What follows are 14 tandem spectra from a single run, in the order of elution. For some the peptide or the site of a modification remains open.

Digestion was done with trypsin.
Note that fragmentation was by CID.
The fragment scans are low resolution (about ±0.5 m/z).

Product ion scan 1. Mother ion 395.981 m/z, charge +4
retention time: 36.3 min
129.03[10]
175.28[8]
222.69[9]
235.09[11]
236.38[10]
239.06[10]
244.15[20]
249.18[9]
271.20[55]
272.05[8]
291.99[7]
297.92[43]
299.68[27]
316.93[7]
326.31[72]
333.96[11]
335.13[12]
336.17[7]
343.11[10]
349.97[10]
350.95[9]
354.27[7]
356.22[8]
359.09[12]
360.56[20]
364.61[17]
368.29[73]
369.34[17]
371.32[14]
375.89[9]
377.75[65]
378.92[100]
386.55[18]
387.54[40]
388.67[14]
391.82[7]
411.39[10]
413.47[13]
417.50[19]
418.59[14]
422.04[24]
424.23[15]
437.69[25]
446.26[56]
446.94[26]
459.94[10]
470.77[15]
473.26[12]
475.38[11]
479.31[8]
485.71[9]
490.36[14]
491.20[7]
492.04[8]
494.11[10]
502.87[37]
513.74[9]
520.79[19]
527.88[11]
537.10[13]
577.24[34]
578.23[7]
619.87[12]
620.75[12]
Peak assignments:
244.15  y2 +PK
343.11  y3 +V
490.36  y4 +F
577.24  y5 +S
520.79  y10++
271.20  b4++
299.68  b5++ +G
368.29  b6++ +H
446.26  b8++ +VG
297.92  b8+++
502.87  b9++ +I
619.87  b11++ +SF
129.03  a1 or y1-H2O
391.82  parent-H2O++++
Proposed peptide: RLRN(+0.98)GHVGISFVPK - 90%

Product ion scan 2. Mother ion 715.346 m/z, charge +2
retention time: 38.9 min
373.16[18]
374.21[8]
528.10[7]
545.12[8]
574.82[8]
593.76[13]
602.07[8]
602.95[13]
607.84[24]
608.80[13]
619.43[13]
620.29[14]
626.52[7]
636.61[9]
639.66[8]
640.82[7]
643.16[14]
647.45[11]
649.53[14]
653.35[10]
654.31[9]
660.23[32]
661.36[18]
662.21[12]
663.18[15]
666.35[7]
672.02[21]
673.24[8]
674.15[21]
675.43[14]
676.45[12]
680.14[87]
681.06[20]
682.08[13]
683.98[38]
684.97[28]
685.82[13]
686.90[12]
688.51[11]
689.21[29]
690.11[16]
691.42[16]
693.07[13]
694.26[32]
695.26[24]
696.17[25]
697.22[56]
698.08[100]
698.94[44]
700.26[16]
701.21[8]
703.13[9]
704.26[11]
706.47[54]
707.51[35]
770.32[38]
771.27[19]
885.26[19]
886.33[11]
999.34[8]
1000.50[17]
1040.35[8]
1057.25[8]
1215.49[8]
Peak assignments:
373.16  y3 +VVR
770.32  y6 +PNW
885.26  y7 +D
999.34  y8 +N
607.84  y10++ +SQ
545.12  b5
660.23  b6 +D
1057.25  b9 +PNW
528.10  b5-NH3
643.16  b6-NH3
1040.35  b9-NH3
706.47  parent-H2O++
661.36  b6 isotope
771.27  y6 isotope
886.33  y7 isotope
Proposed peptide: (+57.02)-GTSQNDPNWVVR - 30%

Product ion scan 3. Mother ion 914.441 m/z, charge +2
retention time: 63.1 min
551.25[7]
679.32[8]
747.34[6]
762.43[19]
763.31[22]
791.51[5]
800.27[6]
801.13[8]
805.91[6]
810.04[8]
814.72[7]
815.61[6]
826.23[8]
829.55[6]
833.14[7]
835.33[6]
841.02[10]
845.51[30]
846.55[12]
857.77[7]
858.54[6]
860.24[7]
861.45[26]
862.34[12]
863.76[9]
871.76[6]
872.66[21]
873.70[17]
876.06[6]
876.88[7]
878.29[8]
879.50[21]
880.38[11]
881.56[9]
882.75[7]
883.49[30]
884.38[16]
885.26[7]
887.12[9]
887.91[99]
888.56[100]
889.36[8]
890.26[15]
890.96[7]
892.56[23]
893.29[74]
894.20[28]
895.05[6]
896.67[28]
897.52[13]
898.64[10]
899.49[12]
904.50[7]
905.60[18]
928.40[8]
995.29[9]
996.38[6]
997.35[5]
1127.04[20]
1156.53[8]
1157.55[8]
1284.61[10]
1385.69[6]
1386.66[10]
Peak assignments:
551.25  y4
679.32  y5 +Q
826.23  y6 +F
883.49  y7 +G
1156.53  y9 +C(+57.02)L
1284.61  y10 +Q
1385.69  y11 +T
928.40  b8-NH3
905.60  parent-H2O++
884.38  y7 isotope
Proposed peptide: (+57.02)-GNTLTQC(+57.02)LGFQEFQK - 35%

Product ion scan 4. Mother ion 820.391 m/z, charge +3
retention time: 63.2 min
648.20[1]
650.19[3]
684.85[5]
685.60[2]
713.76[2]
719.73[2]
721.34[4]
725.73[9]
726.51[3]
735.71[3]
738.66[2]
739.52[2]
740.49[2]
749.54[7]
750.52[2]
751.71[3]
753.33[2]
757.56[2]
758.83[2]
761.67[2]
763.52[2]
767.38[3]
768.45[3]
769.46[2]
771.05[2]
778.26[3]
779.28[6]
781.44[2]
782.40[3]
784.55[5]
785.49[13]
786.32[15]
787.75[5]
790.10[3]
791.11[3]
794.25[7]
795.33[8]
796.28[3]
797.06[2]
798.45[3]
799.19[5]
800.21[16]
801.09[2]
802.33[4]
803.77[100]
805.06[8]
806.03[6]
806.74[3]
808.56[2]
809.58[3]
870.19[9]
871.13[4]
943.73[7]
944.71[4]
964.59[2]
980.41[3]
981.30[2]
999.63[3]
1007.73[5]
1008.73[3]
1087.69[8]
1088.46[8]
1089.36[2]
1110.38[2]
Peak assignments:
870.19  y15++
1087.69  y18++ +C(+57.02)QF
725.73  y18+++
721.34  b5
800.21  b12++
Proposed peptide: VWC(+57.02)QFLQEGC(+57.02)H(+57.02)PLVTSAVDR - 35%

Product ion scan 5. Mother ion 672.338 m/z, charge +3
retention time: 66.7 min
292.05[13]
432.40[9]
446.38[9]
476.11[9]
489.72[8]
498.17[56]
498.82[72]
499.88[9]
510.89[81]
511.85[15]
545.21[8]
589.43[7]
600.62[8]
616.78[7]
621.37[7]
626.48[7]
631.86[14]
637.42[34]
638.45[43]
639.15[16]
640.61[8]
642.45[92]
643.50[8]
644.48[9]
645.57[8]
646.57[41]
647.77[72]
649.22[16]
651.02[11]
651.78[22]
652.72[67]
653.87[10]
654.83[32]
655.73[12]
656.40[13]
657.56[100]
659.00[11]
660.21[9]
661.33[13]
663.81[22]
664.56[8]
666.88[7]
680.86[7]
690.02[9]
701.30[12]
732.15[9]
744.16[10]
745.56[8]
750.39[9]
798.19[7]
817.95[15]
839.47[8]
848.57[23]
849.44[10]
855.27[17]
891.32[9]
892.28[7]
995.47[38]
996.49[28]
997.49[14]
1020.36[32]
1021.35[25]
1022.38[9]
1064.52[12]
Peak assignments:
637.42  y5
995.47  y8 +PNF
498.17  y8++
848.57  y15++
476.11  b3 +(+57.02)-YVR
744.16  b7
891.32  b8 +F
446.38  b8++
1020.36  b9 +E
510.89  b9++
616.78  b11++ +PN
690.02  b12++ +F
839.47  y15-H2O++
680.86  b12-H2O++
292.05  a2
996.49  y8 isotope
1021.35  b9 isotope
Proposed peptide: (+57.02)-YVRPGGGFEPNFTLFEK - 45%

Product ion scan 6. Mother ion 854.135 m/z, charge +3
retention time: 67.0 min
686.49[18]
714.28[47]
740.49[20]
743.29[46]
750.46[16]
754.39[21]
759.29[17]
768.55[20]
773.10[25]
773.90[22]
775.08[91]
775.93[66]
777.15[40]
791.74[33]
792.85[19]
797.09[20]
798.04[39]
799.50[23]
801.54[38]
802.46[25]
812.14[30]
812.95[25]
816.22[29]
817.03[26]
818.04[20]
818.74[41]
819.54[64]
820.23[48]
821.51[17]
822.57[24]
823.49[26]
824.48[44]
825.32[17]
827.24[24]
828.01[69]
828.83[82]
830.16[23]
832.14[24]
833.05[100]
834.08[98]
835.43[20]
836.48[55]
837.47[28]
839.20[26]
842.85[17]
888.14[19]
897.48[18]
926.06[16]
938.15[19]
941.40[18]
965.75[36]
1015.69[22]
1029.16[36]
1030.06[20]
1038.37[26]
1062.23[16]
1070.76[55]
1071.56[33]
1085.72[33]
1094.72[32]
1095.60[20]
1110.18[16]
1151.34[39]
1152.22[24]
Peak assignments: none made
Proposed peptide: not identified

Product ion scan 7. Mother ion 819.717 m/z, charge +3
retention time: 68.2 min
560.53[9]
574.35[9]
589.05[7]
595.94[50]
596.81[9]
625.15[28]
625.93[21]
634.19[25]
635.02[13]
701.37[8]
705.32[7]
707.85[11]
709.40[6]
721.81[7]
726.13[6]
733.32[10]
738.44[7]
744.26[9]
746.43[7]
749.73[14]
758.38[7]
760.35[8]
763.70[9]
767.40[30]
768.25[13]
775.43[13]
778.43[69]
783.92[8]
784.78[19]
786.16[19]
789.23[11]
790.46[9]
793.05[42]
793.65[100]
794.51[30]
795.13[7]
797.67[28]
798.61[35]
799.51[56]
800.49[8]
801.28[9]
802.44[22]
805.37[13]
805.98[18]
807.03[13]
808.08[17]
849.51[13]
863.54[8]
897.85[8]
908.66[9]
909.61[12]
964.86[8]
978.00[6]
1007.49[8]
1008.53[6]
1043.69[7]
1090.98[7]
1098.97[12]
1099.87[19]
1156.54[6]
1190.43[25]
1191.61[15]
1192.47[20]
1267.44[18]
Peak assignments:
574.35  y6
760.35  y7 +W
1190.43  y11
595.94  y11++
1267.44  b11
634.19  b11++
849.51  b15++
1098.97  b19++
1191.61  y11 isotope
Proposed peptide: (+57.02)-SQHVQVEEGSEPDAFWEALGGK - 10%; or SQHVQVEE(+57.02)GSEPDAFWEALGGK - 10%; or SQHVQVEEGSE(+57.02)PDAFWEALGGK - 10%; or SQH(+57.02)VQVEEGSEPDAFWEALGGK - 5%
Too few site-determining ions to place the modification firmly.

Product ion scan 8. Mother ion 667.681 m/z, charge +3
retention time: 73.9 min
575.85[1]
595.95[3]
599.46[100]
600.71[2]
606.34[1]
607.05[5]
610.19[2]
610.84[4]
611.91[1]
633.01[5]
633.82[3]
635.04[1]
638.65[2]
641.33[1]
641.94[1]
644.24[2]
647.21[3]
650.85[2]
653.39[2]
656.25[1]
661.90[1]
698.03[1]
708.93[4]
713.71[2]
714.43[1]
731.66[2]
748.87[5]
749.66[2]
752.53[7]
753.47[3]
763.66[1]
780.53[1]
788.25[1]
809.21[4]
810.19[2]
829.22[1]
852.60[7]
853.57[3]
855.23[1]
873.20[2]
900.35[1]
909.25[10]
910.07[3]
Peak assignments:
708.93  y12++
752.53  y13++ +S
852.60  y15++ +SL
909.25  y16++ +L
Proposed peptide: ALLSLSEVHSLDEN(+0.98)GLFR - 80%

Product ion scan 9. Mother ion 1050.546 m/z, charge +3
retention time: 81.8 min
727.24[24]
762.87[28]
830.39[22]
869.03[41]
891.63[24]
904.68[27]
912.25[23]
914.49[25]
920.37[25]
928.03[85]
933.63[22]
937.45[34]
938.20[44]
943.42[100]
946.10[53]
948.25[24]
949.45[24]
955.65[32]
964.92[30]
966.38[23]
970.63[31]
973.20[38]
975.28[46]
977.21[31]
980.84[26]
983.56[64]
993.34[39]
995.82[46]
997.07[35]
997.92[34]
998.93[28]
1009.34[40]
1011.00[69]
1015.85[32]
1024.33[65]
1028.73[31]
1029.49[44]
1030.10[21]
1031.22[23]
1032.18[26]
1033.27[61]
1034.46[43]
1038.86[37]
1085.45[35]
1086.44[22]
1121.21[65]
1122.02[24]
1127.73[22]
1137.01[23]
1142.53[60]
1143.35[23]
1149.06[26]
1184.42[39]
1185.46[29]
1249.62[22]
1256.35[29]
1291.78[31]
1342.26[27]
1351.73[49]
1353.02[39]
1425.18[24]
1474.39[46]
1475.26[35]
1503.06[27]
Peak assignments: none made
Proposed peptide: unidentified

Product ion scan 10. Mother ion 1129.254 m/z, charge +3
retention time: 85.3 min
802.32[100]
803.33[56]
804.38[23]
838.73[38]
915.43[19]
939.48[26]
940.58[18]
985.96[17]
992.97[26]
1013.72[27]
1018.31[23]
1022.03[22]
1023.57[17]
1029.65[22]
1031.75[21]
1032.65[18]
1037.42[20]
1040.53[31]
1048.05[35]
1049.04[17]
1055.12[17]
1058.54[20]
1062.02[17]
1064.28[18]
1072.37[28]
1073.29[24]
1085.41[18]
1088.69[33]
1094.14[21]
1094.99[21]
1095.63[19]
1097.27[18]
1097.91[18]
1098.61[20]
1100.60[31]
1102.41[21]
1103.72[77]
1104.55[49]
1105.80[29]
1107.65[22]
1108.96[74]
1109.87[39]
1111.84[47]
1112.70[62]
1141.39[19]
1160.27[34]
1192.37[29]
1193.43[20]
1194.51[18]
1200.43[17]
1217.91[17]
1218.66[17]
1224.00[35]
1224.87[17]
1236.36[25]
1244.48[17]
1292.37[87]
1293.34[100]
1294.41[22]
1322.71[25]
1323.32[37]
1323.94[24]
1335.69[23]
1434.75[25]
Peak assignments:
802.32  y7
915.43  y8 +L
1192.37  y10 +YN
1224.00  y21++
939.48  b9
1040.53  b19++
1097.27  b20++ +I
1292.37  b23++ +YNL
1434.75  b26++ +PGM
803.33  y7 isotope
940.58  b9 isotope
1193.43  y10 isotope
Proposed peptide: AVDQSVLLLKPESELSPSWIYNLPGMQQNK with an M+1 precursor - 45%; or AVDQSVLLLKPESELSPSWIYN(+0.98)LPGMQQNK - 10%
Deamidation and a 13C precursor both add about 1 Da.

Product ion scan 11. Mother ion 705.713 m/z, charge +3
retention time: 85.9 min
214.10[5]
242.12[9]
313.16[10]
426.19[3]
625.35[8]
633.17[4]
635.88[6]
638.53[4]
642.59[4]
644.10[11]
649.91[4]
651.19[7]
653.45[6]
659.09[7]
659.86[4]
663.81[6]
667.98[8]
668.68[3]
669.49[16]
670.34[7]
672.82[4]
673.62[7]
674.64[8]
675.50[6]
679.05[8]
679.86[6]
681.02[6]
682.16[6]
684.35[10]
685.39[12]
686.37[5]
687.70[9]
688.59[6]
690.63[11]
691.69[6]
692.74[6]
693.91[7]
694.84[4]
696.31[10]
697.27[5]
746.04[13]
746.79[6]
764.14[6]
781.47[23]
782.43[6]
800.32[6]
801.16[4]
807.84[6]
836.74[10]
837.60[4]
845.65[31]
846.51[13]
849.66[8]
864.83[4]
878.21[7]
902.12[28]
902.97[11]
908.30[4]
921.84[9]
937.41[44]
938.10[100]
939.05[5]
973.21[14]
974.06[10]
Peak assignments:
633.17  y5
746.04  y13++
781.47  y14++ +A
845.65  y15++ +Q
902.12  y16++ +L
937.41  y17++ +A
973.21  y18++ +A
242.12  b2 +(+57.02)-IA
313.16  b3 +A
426.19  b4 +L
625.35  b6 +QA
214.10  a2
Proposed peptide: (+57.02)-IAALQAFADQLIAVDHYAK - 35%

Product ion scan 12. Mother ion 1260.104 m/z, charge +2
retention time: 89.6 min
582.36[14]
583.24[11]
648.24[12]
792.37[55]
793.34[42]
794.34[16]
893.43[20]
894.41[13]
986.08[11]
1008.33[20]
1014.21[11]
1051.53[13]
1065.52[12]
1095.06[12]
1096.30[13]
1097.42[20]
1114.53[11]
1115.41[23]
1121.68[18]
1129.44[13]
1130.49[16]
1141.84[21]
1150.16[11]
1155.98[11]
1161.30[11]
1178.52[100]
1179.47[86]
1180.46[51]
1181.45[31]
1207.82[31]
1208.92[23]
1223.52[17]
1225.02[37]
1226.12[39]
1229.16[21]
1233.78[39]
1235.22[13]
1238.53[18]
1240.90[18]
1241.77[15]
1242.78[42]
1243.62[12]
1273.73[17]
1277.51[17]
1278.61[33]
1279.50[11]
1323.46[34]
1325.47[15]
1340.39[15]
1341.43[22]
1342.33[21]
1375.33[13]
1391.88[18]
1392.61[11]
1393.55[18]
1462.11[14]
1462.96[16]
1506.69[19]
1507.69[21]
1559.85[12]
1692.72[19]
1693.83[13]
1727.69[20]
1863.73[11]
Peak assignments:
582.36  y4
792.37  y6 +PI
893.43  y7 +T
1008.33  y8 +N(+0.98)
1278.61  y11 +VGN
1391.88  y12 +L
1506.69  y13 +D
1692.72  y14 +W
1863.73  y16 +GN
1340.39  b11
1727.69  b15
1223.52  b10-H2O
1323.46  b11-NH3
894.41  y7 isotope
1279.50  y11 isotope
1507.69  y13 isotope
1693.83  y14 isotope
Proposed peptide: FYTEDGNWDLVGNN(+0.98)TPIFFIR - 75%; or FYTEDGNWDLVGN(+0.98)NTPIFFIR - 10%
Too few site-determining ions to place the modification firmly.

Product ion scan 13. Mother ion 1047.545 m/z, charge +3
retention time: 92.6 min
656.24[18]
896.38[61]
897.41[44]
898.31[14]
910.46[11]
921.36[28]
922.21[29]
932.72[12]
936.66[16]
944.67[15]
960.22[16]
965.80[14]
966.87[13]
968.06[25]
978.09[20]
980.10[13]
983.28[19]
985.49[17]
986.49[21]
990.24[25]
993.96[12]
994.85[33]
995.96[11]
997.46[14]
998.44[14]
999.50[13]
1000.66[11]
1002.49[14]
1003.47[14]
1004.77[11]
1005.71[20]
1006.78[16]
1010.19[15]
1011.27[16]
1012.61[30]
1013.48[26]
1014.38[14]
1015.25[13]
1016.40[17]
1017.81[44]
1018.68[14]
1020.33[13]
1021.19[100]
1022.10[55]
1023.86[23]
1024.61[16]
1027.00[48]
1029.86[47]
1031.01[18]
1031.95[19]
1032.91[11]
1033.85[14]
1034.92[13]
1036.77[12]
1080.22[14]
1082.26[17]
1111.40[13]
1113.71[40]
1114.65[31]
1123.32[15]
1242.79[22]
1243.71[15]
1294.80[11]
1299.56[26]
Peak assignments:
896.38  y9
1242.79  y23++
656.24  b6
1029.86  b19++
1113.71  b20-H2O++
897.41  y9 isotope
Proposed peptide: MNPSLLSPQGSELFLLNDTWPSNLGPALK with an M+1 precursor - 30%

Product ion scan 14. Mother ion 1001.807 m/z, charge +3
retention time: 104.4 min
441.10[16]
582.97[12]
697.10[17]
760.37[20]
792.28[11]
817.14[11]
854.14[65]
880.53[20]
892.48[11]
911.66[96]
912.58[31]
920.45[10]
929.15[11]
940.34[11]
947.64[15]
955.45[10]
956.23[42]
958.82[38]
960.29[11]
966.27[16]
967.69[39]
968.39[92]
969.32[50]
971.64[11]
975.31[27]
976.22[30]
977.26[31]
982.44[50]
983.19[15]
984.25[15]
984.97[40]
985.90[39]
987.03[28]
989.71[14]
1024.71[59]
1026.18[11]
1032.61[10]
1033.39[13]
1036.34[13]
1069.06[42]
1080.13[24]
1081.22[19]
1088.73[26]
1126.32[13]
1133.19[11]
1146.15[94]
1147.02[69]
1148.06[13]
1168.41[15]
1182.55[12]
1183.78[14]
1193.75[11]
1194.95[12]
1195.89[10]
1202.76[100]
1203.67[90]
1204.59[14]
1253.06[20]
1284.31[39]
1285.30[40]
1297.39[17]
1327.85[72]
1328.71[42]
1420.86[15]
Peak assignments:
975.31  y8
1032.61  y9 +G
854.14  y15++
911.66  y16++ +N(+0.98)
968.39  y17++ +L
1024.71  y18++ +I
1088.73  y19++ +Q
1146.15  y20++ +D
1202.76  y21++ +L
1284.31  y22++ +Y
1327.85  y23++ +S
956.23  b8
1182.55  b10 +IL
1297.39  b11 +N(+0.98)
977.26  b17-H2O++
Proposed peptide: YGESYLDQILN(+0.98)GMDEELGSLEELEKK - 50%